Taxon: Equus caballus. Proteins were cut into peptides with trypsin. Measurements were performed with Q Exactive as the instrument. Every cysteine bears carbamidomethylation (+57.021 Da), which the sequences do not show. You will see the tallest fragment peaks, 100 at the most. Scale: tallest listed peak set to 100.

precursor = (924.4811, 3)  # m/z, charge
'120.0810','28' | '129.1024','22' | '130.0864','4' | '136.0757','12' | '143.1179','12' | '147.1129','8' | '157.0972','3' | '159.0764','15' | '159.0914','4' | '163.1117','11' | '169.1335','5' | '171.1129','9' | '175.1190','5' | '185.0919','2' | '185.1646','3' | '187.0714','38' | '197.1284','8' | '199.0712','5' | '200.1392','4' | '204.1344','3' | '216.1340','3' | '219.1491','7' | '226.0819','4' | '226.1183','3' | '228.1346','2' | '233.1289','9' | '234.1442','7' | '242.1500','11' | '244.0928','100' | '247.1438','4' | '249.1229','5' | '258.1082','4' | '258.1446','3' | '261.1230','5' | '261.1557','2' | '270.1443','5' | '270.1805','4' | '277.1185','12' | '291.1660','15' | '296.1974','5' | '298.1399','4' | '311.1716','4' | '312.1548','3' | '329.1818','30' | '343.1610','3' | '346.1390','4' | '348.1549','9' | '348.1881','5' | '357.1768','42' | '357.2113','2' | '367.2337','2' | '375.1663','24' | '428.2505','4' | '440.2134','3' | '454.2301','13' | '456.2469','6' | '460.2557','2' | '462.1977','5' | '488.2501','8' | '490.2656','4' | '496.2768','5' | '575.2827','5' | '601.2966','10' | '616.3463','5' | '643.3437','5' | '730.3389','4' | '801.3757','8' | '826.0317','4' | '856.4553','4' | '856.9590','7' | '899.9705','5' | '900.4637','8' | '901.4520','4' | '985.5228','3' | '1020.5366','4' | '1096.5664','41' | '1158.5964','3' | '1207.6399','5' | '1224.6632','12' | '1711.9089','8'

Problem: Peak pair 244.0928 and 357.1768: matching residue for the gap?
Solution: Gap of 113.0840 observed, consistent with residue mass 113.0841 for leucine or isoleucine (L/I).

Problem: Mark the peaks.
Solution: {"y1 +K": 147.1129, "y2 +S": 234.1442, "y3 +G": 291.1660, "y4 +Y": 454.2301, "y5 +F": 601.2966, "y6 +E": 730.3389, "y7 +A": 801.3757, "y10 +PVV": 1096.5664, "y11 +K": 1224.6632, "y15": 1711.9089, "y15++": 856.4553, "y16++ +S": 899.9705, "y19++ +AGL": 1020.5366, "y21++ +FE": 1158.5964, "b2 +DA": 187.0714, "b3 +G": 244.0928, "b4 +L": 357.1768, "b5 +V": 456.2469, "y1-H2O": 129.1024, "y1-NH3": 130.0864, "y2-H2O": 216.1340, "y11-NH3": 1207.6399, "b3-H2O": 226.0819, "a2": 159.0764, "a4": 329.1818, "a5": 428.2505, "internal GL-CO": 143.1179, "internal SP-CO": 157.0972, "internal PV-CO": 169.1335, "internal GL": 171.1129, "internal SP": 185.0919, "internal PV": 197.1284, "internal NL-CO": 200.1392, "internal VF-CO": 219.1491, "internal NL": 228.1346, "internal PY-CO": 233.1289, "internal AGL": 242.1500, "internal VF": 247.1438, "internal FE-CO": 249.1229, "internal EAG": 258.1082, "internal GLS": 258.1446, "internal PY": 261.1230, "internal GLV": 270.1805, "internal FE": 277.1185, "internal PVV": 296.1974, "internal FEA": 348.1549, "internal PVVA": 367.2337, "internal PYN": 375.1663, "internal SPYN": 462.1977, "internal PYNL": 488.2501, "internal PVVAE": 496.2768, "internal PYNLK": 616.3463, "internal PVVAEF": 643.3437, "immonium F": 120.0810, "immonium Y": 136.0757, "y15++ isotope": 856.9590}

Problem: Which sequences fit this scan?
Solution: DAGLVFEAGLSPYNLKPVVAEFYGSK 0.99

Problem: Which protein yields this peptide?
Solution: Serotransferrin (TF, P27425), residues 79 to 104 (other genes whose proteins hold it: 1).

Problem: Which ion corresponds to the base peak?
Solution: Assignment for m/z 244.0928: b3, i.e. the first 3 residues (DAG), charge 1+.